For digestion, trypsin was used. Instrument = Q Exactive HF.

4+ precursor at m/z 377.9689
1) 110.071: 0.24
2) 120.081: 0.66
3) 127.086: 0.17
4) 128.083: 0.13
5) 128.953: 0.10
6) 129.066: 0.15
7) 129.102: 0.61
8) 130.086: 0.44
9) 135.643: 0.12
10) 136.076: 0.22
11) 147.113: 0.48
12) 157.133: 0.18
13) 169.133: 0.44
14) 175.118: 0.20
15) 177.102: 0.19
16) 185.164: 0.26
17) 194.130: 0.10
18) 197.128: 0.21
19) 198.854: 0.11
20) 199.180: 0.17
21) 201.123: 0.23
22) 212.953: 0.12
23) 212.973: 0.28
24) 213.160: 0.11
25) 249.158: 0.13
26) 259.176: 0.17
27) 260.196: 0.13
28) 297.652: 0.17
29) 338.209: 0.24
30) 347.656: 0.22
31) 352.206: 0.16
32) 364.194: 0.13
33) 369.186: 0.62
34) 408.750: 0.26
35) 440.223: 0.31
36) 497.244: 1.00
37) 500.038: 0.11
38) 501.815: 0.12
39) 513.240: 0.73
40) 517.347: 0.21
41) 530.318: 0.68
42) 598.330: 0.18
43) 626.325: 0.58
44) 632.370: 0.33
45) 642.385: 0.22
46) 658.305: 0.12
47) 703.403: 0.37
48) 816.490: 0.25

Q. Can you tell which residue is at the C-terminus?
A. Lysine [K].

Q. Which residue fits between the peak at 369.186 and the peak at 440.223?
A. The distance between the peaks is 71.037, which fits the residue mass of alanine (A), 71.037.

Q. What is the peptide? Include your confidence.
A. RPDAGPVLADTLRK
Certainty: firm, 98%
Other possibilities: none

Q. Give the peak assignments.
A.
129.102: y_1-H2O
130.086: y_1-NH3
147.113: y_1
259.176: y_4^2
297.652: b_6^2
338.209: y_9^3
352.206: y_6^2
369.186: b_3
408.750: y_7^2
440.223: b_4
497.244: b_5
517.347: y_4
632.370: y_5
703.403: y_6
816.490: y_7

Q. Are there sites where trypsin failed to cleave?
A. 1, after R13.

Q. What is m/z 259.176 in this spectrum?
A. The peak at m/z 259.176 is y_4^2: the last 4 residues (TLRK), charge 2+.

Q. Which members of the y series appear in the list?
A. y1, y4, y5, y6, y7 and y9.